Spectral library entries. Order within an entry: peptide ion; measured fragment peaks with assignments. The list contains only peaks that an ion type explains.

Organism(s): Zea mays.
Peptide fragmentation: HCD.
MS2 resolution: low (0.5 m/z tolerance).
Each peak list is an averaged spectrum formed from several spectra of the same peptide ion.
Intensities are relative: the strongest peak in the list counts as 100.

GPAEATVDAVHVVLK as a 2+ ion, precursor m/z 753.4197
129.2 / 100.0 y1-H2O+;
147.1 / 62.0 y1+;
155.1 / 65.1 b2+;
198.1 / 34.9 a3+;
226.2 / 44.2 b3+;
260.3 / 26.9 y2+;
337.2 / 30.0 b4-H2O+;
355.2 / 41.7 b4+;
359.3 / 26.6 y3+;
595.5 / 33.8 y5+;
694.6 / 32.6 y6+;
880.6 / 52.3 y8+;
979.7 / 32.4 y9+;
1080.7 / 79.1 y10+;
1081.7 / 29.6 y10+ iso1;
1151.8 / 51.7 y11+;
1152.8 / 30.3 y11+ iso1
How sure: 99%

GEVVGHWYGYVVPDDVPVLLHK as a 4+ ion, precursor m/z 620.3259
169.1 / 11.1 b2-H2O+;
187.1 / 32.5 b2+;
284.2 / 25.4 y2+;
567.1 / 61.1 y10++;
579.4 / 14.1 b6+;
624.4 / 4.9 b11++;
688.5 / 8.0 y6-H2O+;
706.6 / 100.0 y6+;
707.6 / 40.5 y6+ iso1;
805.6 / 13.5 y7+;
806.6 / 7.0 y7+ iso1;
910.5 / 2.8 b8-H2O+;
928.5 / 6.8 b8+;
985.5 / 16.7 b9+;
1035.7 / 16.6 y9+;
1114.8 / 5.1 y10-H2O+;
1120.6 / 5.1 a10+;
1132.7 / 61.1 y10+;
1133.7 / 31.8 y10+ iso1;
1148.6 / 25.4 b10+;
1149.6 / 13.6 b10+ iso1;
1247.6 / 16.7 b11+;
1248.6 / 10.7 b11+ iso1;
1346.7 / 8.0 b12+;
1347.7 / 4.8 b12+ iso1
How sure: 99%

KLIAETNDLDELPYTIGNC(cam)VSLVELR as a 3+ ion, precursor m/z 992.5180
175.2 / 19.0 y1+;
288.2 / 26.6 y2+;
355.3 / 10.5 b3+;
417.3 / 22.8 y3+;
516.4 / 16.3 y4+;
555.5 / 9.2 b5+;
629.5 / 15.2 y5+;
716.5 / 39.9 y6+;
717.5 / 15.5 y6+ iso1;
808.4 / 9.1 b14++;
811.2 / 23.4 y14++;
815.5 / 22.8 y7+;
816.5 / 11.8 y7+ iso1;
867.7 / 8.9 y15++;
885.6 / 14.5 b8+;
886.6 / 9.4 b8+ iso1;
975.6 / 21.8 y8+;
976.7 / 14.6 y8+ iso1;
998.7 / 12.6 b9+;
1089.7 / 27.4 y9+;
1090.7 / 18.8 y9+ iso1;
1113.7 / 17.6 b10+;
1114.7 / 10.7 b10+ iso1;
1129.7 / 11.0 y10-NH3+;
1146.7 / 100.0 y10+;
1147.7 / 47.0 y10+ iso1;
1242.7 / 37.3 b11+;
1243.7 / 16.9 b11+ iso1;
1259.8 / 24.5 y11+;
1260.8 / 14.9 y11+ iso1;
1355.8 / 54.3 b12+;
1356.8 / 41.8 b12+ iso1;
1360.8 / 22.4 y12+;
1361.9 / 14.7 y12+ iso1;
1621.0 / 20.2 y14+;
1622.0 / 16.1 y14+ iso1
How sure: 99%

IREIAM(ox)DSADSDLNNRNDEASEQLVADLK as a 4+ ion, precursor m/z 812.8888
375.3 / 30.5 y3+;
446.3 / 68.8 y4+;
583.5 / 76.3 b5+;
584.5 / 19.8 b5+ iso1;
658.5 / 62.7 y6+;
659.5 / 21.5 y6+ iso1;
730.5 / 44.9 b6+;
845.5 / 43.2 b7+;
851.6 / 21.1 y15++;
908.7 / 41.7 y16++;
915.6 / 27.4 y8+;
965.2 / 43.5 y17++;
1002.6 / 43.4 y9+;
1088.8 / 57.5 b19++;
1123.9 / 100.0 y20++
How sure: 99%

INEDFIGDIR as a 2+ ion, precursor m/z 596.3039
175.2 / 12.5 y1+;
200.2 / 6.3 a2+;
211.2 / 10.0 b2-NH3+;
228.2 / 22.4 b2+;
271.2 / 4.0 y2-NH3+;
288.3 / 100.0 y2+;
340.2 / 6.4 b3-NH3+;
357.2 / 4.8 b3+;
403.3 / 4.5 y3+;
455.2 / 9.4 b4-NH3+;
460.3 / 31.2 y4+;
461.3 / 5.5 y4+ iso1;
472.3 / 4.2 b4+;
555.3 / 3.6 y5-H2O+;
556.3 / 5.1 y5-NH3+;
573.4 / 28.9 y5+;
574.4 / 8.0 y5+ iso1;
602.3 / 3.2 b5-NH3+;
702.5 / 4.5 y6-H2O+;
720.5 / 42.9 y6+;
721.5 / 9.0 y6+ iso1;
835.5 / 38.7 y7+;
836.5 / 9.6 y7+ iso1;
946.5 / 6.0 y8-H2O+;
964.6 / 48.1 y8+;
965.6 / 14.0 y8+ iso1;
1061.6 / 6.3 y9-NH3+;
1078.6 / 29.9 y9+;
1079.6 / 8.8 y9+ iso1
How sure: 99%